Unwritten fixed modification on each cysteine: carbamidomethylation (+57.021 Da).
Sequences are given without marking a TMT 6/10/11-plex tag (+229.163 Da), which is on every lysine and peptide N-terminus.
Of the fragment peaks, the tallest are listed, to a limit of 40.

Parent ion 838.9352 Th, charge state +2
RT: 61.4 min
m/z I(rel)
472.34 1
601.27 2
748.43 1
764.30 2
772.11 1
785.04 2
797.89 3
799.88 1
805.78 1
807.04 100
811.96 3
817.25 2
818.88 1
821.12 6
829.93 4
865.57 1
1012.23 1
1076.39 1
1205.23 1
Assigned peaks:
| m/z | ion |
|---|---|
| 601.27 | b3 |
| 829.93 | precursor-H2O++ |
Peptide: LEEYTGTM[Oxidation]MK - 0.50 or LEEYTGTMM[Oxidation]K - 0.40
Organism: Homo sapiens
Observed mass: 1675.856 Da

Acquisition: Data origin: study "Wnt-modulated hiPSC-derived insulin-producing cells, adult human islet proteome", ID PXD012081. Species of origin: Homo sapiens. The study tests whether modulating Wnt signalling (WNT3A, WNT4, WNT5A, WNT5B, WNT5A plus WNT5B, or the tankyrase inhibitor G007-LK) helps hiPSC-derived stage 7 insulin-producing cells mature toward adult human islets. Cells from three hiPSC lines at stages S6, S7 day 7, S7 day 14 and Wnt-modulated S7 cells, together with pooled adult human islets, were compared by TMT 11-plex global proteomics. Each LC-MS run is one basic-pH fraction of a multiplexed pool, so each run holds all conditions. Experimental condition: run type: fraction series; material: hiPSC-derived pancreatic endocrine cells and adult pancreatic islets (mixed in TMT pool); extract: basic pH reversed-phase peptide fraction. Digestion protease: trypsin. Acquisition: CID on Orbitrap Fusion. Expect fragment mass errors of up to 0.5 m/z.